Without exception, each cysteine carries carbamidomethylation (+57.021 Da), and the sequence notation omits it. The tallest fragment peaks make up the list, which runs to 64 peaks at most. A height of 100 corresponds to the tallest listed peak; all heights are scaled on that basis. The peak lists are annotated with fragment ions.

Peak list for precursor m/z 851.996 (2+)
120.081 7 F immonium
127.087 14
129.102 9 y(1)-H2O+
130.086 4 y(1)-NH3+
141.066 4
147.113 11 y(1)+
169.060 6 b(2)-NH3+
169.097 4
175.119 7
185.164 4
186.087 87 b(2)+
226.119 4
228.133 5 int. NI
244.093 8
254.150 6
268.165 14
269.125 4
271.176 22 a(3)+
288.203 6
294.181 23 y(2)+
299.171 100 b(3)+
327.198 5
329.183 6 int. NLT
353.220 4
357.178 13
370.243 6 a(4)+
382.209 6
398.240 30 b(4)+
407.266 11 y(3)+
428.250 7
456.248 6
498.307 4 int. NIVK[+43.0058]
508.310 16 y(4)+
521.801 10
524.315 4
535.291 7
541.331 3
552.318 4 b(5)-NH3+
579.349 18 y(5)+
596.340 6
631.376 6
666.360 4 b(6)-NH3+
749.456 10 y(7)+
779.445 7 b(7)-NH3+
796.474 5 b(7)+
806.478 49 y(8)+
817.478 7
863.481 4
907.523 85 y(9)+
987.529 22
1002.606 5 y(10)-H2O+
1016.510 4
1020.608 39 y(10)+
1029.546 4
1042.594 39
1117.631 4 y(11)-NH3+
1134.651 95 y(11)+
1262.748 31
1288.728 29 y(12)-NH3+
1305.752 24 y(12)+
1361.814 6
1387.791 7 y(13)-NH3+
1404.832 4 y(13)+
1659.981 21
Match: ANIVK[+43.0058]NLTGGIATLFK
Assignment confidence: 0.90
Modified residues: carbamylation on K5
Molecular formula: C77H131N21O22
Intensity explained: 72%
Bond coverage: 13 of 15
Protein's organism: Pseudomonas aeruginosa
Neutral mass: 1701.977 Da

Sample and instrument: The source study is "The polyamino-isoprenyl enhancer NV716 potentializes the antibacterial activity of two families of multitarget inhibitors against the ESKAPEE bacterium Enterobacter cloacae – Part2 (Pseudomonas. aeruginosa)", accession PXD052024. Sample species: Pseudomonas aeruginosa BWHPSA046. Experimental condition: strain: PAO1; material: total cell lysate; extract: streptavidin enrichment of desthiobiotin-clicked proteins. Protease: trypsin. Mass spectrometer used: Q Exactive Plus. Multiply charged fragments may be listed at their singly charged m/z, since the data were charge-deconvoluted.